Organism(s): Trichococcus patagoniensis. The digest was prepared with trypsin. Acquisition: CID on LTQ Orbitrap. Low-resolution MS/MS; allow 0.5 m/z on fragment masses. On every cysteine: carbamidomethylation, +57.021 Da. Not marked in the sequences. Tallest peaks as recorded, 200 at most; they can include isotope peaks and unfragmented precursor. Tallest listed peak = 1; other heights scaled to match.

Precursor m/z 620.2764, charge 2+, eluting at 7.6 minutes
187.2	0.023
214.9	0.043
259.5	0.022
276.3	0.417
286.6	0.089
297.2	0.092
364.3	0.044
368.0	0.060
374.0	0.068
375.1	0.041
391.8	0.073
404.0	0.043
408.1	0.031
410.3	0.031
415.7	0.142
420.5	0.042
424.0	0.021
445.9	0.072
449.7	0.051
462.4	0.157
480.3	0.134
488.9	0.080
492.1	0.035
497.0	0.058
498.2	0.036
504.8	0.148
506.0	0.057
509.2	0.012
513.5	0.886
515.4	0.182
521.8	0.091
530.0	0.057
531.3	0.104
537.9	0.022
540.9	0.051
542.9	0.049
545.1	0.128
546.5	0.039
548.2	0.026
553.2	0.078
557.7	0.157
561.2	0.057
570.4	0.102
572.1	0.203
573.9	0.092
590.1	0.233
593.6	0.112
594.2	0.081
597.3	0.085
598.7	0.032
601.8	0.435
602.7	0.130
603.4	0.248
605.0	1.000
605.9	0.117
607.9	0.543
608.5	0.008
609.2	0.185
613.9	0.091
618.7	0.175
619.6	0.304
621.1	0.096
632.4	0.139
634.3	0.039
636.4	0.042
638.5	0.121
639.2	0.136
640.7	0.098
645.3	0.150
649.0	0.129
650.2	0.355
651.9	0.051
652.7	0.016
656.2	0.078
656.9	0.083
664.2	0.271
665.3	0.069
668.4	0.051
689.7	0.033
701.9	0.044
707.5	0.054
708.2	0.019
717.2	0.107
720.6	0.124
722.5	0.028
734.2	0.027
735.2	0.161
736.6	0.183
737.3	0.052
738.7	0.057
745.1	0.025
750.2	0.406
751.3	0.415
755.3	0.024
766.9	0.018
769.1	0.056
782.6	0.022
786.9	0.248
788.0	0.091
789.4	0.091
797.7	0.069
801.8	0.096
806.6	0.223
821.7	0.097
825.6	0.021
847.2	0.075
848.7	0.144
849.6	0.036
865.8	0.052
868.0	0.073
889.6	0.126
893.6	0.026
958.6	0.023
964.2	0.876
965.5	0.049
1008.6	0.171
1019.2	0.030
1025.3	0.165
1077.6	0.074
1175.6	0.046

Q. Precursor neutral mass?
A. Multiplying (m/z − 1.00728) by 2 gives a neutral mass of 1238.538 Da.

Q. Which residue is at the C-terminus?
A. Arginine, symbol R.

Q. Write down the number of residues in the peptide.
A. The peptide is 10 residues long.

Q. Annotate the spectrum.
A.
m/z 276.3: y2
m/z 462.4: y4
m/z 737.3: y6
m/z 1025.3: y8
m/z 513.5: y8++
m/z 187.2: a2

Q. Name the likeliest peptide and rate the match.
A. TICKDCADTR
Confidence: probable, 90%

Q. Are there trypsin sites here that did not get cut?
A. 1 left uncut: after K4.

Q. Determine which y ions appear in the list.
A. y2, y4, y6 and y8.

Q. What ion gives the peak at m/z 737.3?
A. Identity of m/z 737.3: y6 - the last 6 residues (DCADTR), charge 1+.

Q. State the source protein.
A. Type IV pilus assembly protein PilB (C8U37_102104, A0A2T5IQA5), residues 431 to 440.